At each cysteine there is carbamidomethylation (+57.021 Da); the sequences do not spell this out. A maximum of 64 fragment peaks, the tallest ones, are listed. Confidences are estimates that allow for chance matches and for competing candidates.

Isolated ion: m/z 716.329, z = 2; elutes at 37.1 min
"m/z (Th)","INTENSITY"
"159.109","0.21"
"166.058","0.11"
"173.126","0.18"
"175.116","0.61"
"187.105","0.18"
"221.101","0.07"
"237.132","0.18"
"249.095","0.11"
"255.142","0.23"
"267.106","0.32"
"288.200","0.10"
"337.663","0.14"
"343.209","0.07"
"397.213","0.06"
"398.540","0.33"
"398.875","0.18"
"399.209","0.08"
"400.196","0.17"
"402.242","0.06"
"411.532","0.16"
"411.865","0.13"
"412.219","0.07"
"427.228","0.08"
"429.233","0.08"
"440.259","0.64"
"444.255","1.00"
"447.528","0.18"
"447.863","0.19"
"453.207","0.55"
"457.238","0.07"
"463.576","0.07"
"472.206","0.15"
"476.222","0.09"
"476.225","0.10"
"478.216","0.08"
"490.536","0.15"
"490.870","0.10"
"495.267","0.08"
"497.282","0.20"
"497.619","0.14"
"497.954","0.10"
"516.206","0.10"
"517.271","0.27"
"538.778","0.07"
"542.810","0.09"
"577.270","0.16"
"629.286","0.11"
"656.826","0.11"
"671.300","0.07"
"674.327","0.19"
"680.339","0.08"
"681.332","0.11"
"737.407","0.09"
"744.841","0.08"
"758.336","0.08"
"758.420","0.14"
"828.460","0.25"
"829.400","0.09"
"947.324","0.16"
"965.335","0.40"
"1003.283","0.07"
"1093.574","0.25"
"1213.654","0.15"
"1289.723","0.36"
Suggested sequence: KSPDGEGSPTWDR
Conf.: probable
Elemental formula: C60H90N18O23 | Monoisotopic mass: 1430.6426 Da | Protein: Small ribosomal subunit protein uS10 (rps10, A0A1N5VIN3) | Residues: 53-65 | Stretches of unproven order: K1-G7, W11-D12
Peak labels: 175.116: y1, 476.225: y3, 577.270: y4, 671.300: b7, 674.327: y5, 758.336: b8

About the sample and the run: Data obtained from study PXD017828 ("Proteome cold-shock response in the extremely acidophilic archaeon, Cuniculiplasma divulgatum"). The analysed material came from Cuniculiplasma divulgatum. The sample: strain: S5 (JCM 30642T); material: cells; medium: modified DSMZ medium 88. The protease used was trypsin.